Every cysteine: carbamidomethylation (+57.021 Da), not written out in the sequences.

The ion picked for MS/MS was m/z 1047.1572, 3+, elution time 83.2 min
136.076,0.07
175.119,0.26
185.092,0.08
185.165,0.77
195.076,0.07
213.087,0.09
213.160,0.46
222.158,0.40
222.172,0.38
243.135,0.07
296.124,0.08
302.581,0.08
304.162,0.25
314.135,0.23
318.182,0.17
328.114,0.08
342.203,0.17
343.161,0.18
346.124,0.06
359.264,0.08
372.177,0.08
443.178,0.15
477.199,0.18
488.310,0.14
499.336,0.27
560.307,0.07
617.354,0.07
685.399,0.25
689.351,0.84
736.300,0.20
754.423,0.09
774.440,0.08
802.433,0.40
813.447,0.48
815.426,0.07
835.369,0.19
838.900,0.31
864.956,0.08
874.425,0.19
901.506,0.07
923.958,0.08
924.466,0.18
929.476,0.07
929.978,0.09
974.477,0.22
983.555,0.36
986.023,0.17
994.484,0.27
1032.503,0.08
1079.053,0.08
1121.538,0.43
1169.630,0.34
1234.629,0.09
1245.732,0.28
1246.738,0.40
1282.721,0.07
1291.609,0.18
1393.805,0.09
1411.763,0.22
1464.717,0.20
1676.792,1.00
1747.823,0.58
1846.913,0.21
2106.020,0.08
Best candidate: VIETDPSEYCVVAPDTEIFCEGEPVKR, 99%
Modifications: only the fixed ones
Molecular formula: C136H211N33O48S2
Calculated monoisotopic mass: 3138.4526 Da
Error: -0.9 ppm
Share of listed intensity explained: 52%
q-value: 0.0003
Organism: Cajanus cajan
Order not fixed by the main ion series: V1-I2, T4-D5, P6-Y9, C10-V11, P14-D15, T16-E17, C20-E21, G22-E23, P24-K26
Assigned peaks:
y14: 1676.792
a2: 185.165
y15: 1747.823
b2: 213.160
y9: 1121.538
y14++: 838.900
y4: 499.336
y1: 175.119
y6: 685.399
internal TDP: 314.135
y8: 974.477
y16: 1846.913
y12: 1464.717
internal PSEYCV: 736.300
y15++: 874.425
internal PSEY: 477.199
y22++: 1291.609
y16++ isotope: 924.466
b3: 342.203
internal ETDP: 443.178
y10: 1234.629
internal DP: 213.087
y16++: 923.958
internal ETD-H2O: 328.114
internal TDP-H2O: 296.124
y18: 2106.020
internal PS: 185.092
internal IE: 243.135
Y immonium: 136.076
internal ETD: 346.124

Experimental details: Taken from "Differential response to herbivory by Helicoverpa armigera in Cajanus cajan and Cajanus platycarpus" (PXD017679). The specimen is from Cajanus cajan. Conditions of this sample: material: leaf. The peptides result from digestion with trypsin. Measured on Q Exactive HF.